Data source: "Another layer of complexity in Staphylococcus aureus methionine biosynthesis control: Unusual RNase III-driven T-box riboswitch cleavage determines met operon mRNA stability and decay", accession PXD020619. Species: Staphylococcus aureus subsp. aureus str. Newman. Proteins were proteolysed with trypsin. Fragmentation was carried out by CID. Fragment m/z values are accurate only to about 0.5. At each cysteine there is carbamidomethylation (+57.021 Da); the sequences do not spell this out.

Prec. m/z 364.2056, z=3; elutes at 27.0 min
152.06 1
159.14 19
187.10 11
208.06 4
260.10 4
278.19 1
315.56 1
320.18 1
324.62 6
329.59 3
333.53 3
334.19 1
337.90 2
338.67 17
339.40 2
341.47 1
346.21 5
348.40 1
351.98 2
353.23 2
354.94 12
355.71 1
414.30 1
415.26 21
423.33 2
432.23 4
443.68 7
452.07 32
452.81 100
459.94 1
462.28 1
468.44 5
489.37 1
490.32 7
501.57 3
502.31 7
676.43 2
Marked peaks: 415.26 (y3+ +PYK(+8)) | 208.06 (y3++) | 452.81 (y7++) | 502.31 (y8++ +V) | 187.10 (b2+ +SV) | 353.23 (b3+ +R(+10)) | 676.43 (b6+ +PPE) | 338.67 (b6++) | 432.23 (b4-H2O+) | 159.14 (a2+)
Top hit: SVR(+10)PPEPYK(+8)
Confidence: firm
Next best: n/a
Mods: a heavy SILAC label on R3 and a heavy SILAC label on K9
Elemental formula: C37[13C]12H77N7[15N]6O14
Calculated monoisotopic mass: 1089.5938 Da
Error: +1.1 ppm
Matched intensity: 63%
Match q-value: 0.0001
Protein match: Large ribosomal subunit protein uL6 (rplF, A6QJ77)
Species: Staphylococcus aureus
Neutral mass: 1089.595 Da
Order taken from the database: P4-E6, P7-K9